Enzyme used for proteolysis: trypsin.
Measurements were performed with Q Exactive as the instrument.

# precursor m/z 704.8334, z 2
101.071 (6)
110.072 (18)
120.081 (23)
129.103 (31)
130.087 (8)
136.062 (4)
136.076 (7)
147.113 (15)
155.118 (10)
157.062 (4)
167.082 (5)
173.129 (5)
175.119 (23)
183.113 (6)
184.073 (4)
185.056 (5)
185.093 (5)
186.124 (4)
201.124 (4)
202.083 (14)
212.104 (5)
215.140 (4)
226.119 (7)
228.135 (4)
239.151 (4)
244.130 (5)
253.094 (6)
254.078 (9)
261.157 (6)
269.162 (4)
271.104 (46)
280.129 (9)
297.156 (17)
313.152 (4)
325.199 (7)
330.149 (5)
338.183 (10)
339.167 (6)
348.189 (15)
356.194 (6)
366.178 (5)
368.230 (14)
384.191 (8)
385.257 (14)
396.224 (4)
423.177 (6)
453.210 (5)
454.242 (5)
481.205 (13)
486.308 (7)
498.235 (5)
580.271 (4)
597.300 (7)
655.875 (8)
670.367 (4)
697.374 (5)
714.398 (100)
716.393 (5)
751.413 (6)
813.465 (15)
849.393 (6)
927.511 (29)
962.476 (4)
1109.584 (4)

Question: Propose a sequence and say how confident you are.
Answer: SNS(+79.97)INVPMTPIR
Assignment confidence: 98%

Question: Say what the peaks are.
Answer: y1 (175.119), y3 (385.257), y4 (486.308), y6 (714.398), y7 (813.465), y8 (927.511), b2 (202.083), y3-NH3 (368.230), y6-NH3 (697.374), b2-H2O (184.073), b2-NH3 (185.056), b3-H3PO4 (271.104), b4-H3PO4 (384.191), b5-H3PO4 (498.235), b6-H3PO4 (597.300), internal-IN (228.135), internal-PMT (330.149)